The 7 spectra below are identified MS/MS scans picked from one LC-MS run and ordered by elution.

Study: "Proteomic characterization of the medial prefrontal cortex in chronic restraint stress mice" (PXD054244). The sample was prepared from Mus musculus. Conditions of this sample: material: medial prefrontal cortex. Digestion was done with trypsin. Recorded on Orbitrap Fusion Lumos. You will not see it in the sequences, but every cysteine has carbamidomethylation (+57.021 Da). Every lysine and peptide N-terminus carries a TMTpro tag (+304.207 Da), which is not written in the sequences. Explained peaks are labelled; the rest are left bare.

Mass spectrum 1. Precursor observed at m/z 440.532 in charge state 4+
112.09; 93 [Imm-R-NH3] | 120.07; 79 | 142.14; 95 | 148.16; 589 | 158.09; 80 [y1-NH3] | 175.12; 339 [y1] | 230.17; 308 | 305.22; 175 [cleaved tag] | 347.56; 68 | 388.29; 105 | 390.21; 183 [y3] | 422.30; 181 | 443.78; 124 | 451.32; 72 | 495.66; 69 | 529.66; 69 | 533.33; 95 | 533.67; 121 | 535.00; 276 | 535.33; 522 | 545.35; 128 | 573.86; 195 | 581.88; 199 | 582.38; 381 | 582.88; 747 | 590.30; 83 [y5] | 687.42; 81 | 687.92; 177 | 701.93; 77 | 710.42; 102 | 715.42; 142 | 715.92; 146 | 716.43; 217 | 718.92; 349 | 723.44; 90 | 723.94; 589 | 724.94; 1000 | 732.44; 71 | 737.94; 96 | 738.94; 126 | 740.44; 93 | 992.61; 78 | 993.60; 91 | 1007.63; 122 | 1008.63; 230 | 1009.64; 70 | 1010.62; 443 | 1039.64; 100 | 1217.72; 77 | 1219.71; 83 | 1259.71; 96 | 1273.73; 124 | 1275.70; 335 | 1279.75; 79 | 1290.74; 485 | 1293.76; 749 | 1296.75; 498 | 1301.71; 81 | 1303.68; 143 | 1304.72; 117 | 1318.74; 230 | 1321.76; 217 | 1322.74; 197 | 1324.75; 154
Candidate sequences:
* KKAENTR | 90%
PTMs: only the fixed ones
Theoretical neutral mass: 1758.0934 Da
Matched intensity: 7%
Cleavages seen: 3 of 6
Order taken from the database: K1-K2, A3-E4, N5-T6

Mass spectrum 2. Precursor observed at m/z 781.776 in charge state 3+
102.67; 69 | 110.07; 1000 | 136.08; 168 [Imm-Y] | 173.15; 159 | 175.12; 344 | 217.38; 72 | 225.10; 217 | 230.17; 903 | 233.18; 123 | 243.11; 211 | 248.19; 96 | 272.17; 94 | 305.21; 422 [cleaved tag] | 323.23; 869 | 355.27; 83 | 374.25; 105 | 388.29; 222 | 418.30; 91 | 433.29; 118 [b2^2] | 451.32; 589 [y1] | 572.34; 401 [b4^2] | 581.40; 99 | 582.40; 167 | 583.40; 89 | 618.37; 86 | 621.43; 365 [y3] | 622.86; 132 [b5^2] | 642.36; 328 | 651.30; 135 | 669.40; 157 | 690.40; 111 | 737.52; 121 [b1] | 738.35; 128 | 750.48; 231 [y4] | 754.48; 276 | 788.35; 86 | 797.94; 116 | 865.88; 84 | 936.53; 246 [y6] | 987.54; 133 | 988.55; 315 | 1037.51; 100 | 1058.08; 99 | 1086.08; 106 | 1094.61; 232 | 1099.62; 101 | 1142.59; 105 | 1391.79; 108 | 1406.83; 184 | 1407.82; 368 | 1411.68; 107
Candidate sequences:
* KQYDTYGEEGLK | 99%
PTMs: only the fixed ones
Theoretical neutral mass: 2342.2940 Da
Matched intensity: 25%
Cleavages seen: 8 of 11
Order taken from the database: Y3-D4, G7-E8, G10-L11

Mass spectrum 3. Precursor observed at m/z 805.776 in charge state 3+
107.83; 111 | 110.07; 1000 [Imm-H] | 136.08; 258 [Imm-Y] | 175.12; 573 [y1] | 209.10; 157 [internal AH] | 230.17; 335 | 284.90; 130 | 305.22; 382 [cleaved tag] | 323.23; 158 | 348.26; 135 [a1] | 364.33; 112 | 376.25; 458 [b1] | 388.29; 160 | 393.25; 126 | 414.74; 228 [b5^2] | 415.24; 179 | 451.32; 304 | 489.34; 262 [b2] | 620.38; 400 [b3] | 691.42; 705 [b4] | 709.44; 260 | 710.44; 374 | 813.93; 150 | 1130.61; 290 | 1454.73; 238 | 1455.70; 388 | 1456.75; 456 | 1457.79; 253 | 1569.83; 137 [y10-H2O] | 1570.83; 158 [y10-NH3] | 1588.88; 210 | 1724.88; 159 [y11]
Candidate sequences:
* AIMAHMTVEEIYKDR | 90%
PTMs: only the fixed ones
Theoretical neutral mass: 2414.2947 Da
Matched intensity: 54%
Cleavages seen: 6 of 14
Order taken from the database: M6-D14

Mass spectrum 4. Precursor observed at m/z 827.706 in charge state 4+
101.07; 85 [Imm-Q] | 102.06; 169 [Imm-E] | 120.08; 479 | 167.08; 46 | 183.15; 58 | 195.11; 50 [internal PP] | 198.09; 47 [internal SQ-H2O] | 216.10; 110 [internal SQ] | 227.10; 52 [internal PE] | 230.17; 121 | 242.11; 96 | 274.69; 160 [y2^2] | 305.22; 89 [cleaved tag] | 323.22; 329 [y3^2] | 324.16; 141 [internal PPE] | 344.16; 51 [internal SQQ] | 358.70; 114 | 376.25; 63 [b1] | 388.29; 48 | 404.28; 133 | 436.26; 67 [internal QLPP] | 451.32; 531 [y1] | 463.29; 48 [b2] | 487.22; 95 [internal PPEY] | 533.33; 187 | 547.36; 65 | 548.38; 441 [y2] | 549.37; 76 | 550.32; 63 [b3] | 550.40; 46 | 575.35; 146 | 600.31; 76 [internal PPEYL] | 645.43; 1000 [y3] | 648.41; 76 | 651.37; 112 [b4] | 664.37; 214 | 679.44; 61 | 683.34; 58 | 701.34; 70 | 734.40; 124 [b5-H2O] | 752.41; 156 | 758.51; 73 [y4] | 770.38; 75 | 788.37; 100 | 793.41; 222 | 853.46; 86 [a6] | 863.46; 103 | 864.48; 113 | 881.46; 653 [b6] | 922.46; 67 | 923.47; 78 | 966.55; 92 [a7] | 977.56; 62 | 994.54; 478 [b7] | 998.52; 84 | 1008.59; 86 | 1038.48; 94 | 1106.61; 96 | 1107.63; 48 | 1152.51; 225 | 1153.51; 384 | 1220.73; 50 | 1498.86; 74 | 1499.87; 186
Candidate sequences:
* ASSTTELPPEYLTSPLSQQSQLPPK | 90%
PTMs: only the fixed ones
Theoretical neutral mass: 3306.7844 Da
Matched intensity: 55%
Cleavages seen: 10 of 24
Order taken from the database: T5-E6, P8-Q21

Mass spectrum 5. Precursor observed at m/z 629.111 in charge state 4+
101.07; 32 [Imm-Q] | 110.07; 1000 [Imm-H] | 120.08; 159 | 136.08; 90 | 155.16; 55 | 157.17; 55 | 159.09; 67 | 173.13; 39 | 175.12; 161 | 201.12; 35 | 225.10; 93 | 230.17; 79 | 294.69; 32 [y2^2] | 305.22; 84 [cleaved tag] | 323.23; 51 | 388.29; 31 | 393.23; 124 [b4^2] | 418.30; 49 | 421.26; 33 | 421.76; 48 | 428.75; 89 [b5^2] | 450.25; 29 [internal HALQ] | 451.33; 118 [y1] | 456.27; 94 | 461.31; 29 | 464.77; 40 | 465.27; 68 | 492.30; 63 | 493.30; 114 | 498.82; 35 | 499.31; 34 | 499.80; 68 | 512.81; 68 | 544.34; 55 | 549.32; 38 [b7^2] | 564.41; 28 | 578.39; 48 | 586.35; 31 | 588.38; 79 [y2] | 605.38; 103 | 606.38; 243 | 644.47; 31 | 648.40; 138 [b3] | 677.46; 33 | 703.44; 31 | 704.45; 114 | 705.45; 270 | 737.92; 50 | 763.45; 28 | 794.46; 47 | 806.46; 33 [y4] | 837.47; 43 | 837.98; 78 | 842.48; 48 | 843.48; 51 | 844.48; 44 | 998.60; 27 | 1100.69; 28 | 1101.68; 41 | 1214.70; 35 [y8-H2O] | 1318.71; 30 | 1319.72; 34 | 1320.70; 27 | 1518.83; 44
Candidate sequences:
* TLEHALQLAGQLQSMHK | 90%
PTMs: only the fixed ones
Theoretical neutral mass: 2512.4081 Da
Matched intensity: 36%
Cleavages seen: 7 of 16
Order taken from the database: T1-E3, L6-Q7, L8-Q13, S14-M15

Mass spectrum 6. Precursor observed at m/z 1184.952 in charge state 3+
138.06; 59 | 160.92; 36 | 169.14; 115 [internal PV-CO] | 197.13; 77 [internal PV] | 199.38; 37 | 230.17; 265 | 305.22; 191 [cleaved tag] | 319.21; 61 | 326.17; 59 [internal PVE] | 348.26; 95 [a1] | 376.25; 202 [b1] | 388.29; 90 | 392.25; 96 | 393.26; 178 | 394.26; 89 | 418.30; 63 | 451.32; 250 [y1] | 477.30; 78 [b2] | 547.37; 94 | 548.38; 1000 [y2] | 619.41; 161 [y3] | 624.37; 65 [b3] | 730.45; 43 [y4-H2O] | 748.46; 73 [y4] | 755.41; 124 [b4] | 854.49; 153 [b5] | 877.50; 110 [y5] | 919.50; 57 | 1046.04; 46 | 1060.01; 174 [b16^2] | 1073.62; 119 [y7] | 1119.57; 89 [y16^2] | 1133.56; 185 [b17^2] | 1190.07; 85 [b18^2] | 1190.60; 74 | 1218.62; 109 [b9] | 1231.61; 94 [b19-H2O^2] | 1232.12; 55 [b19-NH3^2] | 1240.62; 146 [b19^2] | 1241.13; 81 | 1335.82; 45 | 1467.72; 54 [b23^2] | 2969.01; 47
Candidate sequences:
* ATFMVGSYGPRPEEYEFLTPVEEAPK | 99%
PTMs: only the fixed ones
Theoretical neutral mass: 3551.8144 Da
Matched intensity: 73%
Cleavages seen: 16 of 25
Order taken from the database: G6-G9, R11-E16, P20-V21

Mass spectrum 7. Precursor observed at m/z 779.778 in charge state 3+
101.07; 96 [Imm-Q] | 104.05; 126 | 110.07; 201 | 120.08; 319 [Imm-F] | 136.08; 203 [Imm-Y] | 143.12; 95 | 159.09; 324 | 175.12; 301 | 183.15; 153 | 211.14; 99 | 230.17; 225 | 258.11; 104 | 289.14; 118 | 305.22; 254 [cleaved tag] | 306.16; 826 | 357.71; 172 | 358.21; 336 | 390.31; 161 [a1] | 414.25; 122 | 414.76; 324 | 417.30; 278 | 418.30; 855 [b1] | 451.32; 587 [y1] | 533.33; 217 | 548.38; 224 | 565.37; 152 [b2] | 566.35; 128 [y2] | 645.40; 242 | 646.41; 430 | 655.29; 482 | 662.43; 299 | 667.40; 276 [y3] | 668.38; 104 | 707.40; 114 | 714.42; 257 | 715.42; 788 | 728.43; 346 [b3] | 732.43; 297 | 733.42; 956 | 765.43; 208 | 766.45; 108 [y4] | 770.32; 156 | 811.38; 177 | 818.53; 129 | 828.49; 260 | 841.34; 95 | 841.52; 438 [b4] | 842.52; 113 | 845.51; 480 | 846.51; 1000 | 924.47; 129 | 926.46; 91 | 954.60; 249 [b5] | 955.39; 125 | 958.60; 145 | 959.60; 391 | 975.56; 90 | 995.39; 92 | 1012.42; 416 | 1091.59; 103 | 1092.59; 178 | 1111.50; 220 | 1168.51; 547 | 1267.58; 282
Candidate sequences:
* IFYLLLQECSVTDK | 99%
PTMs: only the fixed ones
Theoretical neutral mass: 2336.2947 Da
Matched intensity: 23%
Cleavages seen: 9 of 13
Order taken from the database: L6-S10
Probably co-isolated: LPMSIIIVGVGNADFSDMR (3+, m/z 780.42): 175.12 is y1, 306.16 is y2, 655.29 is y5, 733.42 is b4, 770.32 is y6, 846.51 is b5, 955.39 is y8, 959.60 is b6, 1012.42 is y9, 1111.50 is y10, 1168.51 is y11, 1267.58 is y12